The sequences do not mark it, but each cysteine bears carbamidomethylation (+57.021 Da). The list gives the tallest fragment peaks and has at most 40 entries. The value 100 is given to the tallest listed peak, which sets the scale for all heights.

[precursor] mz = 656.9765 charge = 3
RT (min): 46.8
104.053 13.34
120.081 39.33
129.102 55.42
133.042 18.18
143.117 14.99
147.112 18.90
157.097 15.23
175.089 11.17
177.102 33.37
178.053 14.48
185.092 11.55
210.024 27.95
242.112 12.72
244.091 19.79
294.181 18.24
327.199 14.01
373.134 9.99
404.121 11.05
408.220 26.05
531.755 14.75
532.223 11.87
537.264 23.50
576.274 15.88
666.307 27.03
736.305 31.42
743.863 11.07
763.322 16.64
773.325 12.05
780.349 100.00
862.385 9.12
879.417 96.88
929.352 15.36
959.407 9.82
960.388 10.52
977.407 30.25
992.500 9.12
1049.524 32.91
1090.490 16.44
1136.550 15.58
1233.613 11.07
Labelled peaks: 147.11 = y(1) +K, 294.18 = y(2) +F, 408.22 = y(3) +N, 537.26 = y(4) +E, 666.31 = y(5) +E, 780.35 = y(6) +N, 879.42 = y(7) +V, 992.50 = y(8) +I, 1049.52 = y(9) +G, 1136.55 = y(10) +S, 1233.61 = y(11) +P, 576.27 = b(5), 736.31 = b(6) +C, 977.41 = b(9) +PSG, 1090.49 = b(10) +I, 129.10 = y(1)-18, 763.32 = y(6)-17, 862.39 = y(7)-17, 959.41 = b(9)-18, 960.39 = b(9)-17, 177.10 = a(2), 157.10 = int PS-28, 185.09 = int PS, 242.11 = int PSG, 244.09 = int NE, 327.20 = int IVN, 373.13 = int NEE, 404.12 = int NEC, 532.22 = int KNEC, 120.08 = imm. F, 133.04 = imm. C(cam)
Matches: {"GFKNECPSGIVNEENFK": "very high"}
Mods: only the fixed ones
Formula: C85H129N23O29S
Calculated mass: 1967.9047 Da
Mass error: +1.5 ppm
Measured neutral mass: 1967.908 Da

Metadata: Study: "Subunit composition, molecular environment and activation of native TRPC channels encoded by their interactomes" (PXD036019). Species in the dataset: Mus musculus and Rattus norvegicus. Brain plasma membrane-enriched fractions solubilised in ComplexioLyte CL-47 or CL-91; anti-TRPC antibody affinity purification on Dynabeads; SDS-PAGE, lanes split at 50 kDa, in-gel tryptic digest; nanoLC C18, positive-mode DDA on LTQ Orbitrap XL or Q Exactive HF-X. Experimental condition: material: brain plasma membrane-enriched fraction; genotype: TRPC1 knockout; treatment: affinity purification with anti-TRPC1 antibodies (1A+1B); extract: solubilised in ComplexioLyte CL-91. Protease used: trypsin.